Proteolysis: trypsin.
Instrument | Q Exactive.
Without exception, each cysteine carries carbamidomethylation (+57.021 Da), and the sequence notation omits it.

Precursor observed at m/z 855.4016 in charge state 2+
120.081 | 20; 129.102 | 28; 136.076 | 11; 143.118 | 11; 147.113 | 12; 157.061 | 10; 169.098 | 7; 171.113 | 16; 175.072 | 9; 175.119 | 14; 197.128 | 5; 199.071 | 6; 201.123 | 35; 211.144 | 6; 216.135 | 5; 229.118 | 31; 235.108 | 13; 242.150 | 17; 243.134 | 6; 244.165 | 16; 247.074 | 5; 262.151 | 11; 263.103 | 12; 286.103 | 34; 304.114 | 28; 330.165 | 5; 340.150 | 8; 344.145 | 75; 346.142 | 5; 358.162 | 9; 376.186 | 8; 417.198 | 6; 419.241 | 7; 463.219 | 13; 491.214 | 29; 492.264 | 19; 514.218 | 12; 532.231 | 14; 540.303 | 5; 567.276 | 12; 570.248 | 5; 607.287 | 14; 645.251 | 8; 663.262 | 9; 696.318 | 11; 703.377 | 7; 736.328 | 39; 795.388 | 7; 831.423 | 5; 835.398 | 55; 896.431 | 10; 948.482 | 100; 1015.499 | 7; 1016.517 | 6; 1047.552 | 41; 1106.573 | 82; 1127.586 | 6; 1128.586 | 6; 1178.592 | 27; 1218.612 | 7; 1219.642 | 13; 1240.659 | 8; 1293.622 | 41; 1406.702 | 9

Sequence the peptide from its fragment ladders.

The uncharged mass of the precursor at m/z 855.4016 (2+) is 1708.789 Da.

y series, reading in from the C-terminus, initial value water plus a proton (19.018):
y1 175.119: +156.101 = R
y2 262.151: +87.032 = S
y4 492.264: +230.113 = a gap (could be M + V, in either order)
y5 607.287: +115.023 = D
y6 736.328: +129.041 = E
y7 835.398: +99.070 = V
y8 948.482: +113.084 = L/I
y9 1047.552: +99.070 = V
y10 1178.592: +131.040 = M
y11 1293.622: +115.030 = D
y12 1406.702: +113.080 = L/I
Taking the last y ion from MH+ leaves 303.09 = residues left unassigned

b ladder, starting at 1.007 for a proton, read from the N-terminus:
b2 175.072: +174.065 = tentatively S + S
b3 304.114: +129.042 = E
b4 417.198: +113.084 = L/I
b6 663.262: +246.064 = a gap (could be D + M, in either order)

From these steps alone: [gap 174.065]ELDMVLVED[gap 230.113]SR. Read L as L or I.

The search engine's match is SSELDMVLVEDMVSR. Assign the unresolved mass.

SS accounts for the 174.065 gap (calc. 174.064).
MV accounts for the 230.113 gap (calc. 230.109).
Total: 1708.801 Da calculated, 1708.789 Da from the precursor.

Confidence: very likely
Explained peaks:
mz,ion
157.061,b2-H2O
175.072,b2
175.119,y1
243.134,int. EL
247.074,int. DM
262.151,y2
286.103,b3-H2O
304.114,b3
330.165,int. SEL
340.150,int. ELD-H2O
346.142,int. DMV
358.162,int. ELD
417.198,b4
492.264,y4
514.218,b5-H2O
607.287,y5
645.251,b6-H2O
663.262,b6
736.328,y6
835.398,y7
948.482,y8
1047.552,y9
1178.592,y10
1293.622,y11
1406.702,y12
Likely interfering peptide: DIDFLPLTVEYQEK (2+), giving y1 147.113, b2 229.118, b3 344.145, b4 491.214, y4 567.276, y5 696.318, y6 795.388, y7 896.431, y9 1106.573